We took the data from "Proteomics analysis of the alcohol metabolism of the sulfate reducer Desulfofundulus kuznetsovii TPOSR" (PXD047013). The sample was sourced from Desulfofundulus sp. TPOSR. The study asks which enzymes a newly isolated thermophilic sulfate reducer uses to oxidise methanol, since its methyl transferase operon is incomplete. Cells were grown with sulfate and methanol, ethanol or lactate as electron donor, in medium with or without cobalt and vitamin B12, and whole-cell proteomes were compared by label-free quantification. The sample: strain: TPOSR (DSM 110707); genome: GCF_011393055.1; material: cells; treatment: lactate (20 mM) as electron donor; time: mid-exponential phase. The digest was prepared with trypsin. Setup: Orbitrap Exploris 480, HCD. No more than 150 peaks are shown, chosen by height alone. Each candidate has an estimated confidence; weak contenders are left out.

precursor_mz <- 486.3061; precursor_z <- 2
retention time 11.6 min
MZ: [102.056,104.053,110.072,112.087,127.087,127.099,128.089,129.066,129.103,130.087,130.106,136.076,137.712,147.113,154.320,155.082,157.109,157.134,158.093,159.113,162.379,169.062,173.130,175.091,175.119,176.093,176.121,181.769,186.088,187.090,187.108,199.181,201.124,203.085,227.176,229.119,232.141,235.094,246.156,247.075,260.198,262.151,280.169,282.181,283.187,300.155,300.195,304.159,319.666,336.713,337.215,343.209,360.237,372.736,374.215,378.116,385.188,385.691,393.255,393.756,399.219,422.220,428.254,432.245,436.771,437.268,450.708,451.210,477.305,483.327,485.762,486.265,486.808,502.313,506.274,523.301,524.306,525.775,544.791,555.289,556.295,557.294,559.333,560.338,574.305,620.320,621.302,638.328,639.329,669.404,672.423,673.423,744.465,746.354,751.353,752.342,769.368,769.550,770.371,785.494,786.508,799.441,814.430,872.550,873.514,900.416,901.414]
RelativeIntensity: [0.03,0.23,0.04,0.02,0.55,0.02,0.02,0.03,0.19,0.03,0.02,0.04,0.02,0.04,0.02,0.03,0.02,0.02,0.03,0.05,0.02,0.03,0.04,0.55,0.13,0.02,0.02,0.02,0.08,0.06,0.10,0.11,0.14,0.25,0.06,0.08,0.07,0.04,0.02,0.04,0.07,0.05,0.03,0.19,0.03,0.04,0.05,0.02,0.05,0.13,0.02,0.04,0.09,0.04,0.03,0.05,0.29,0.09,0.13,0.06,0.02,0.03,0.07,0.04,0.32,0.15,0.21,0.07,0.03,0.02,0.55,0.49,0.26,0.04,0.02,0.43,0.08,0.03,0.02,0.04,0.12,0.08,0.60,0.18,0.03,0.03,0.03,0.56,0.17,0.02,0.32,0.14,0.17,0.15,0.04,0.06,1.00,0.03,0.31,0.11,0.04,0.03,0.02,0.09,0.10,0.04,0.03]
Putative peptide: VSLIGKQAR
Match confidence: near certain, 99%
Modifications: none
Calculated mass: 970.5924 Da
Bonds covered: 8 of 8
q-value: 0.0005
Observed mass: 970.598 Da
Annotated peaks: 175.119 y1; 246.156 y2; 374.215 y3; 502.313 y4; 559.333 y5; 280.169 y5²⁺; 672.423 y6; 336.713 y6²⁺; 785.494 y7; 393.255 y7²⁺; 872.550 y8; 436.771 y8²⁺; 187.108 b2; 300.195 b3; 157.109 y1-H2O; 158.093 y1-NH3; 428.254 y8-NH3²⁺; 282.181 b3-H2O; 159.113 a2; 477.305 p-H2O²⁺; 112.087 immonium R-NH3; 176.121 y1 isotope; 283.187 b3-H2O isotope; 337.215 y6²⁺ isotope; 393.756 y7²⁺ isotope; 560.338 y5 isotope; 673.423 y6 isotope
Probably mixed in: AMMDYKGR [z=2] - 203.085 b2; 232.141 y2; 360.237 y3; 523.301 y4; 638.328 y5; 769.368 y6; 900.416 y7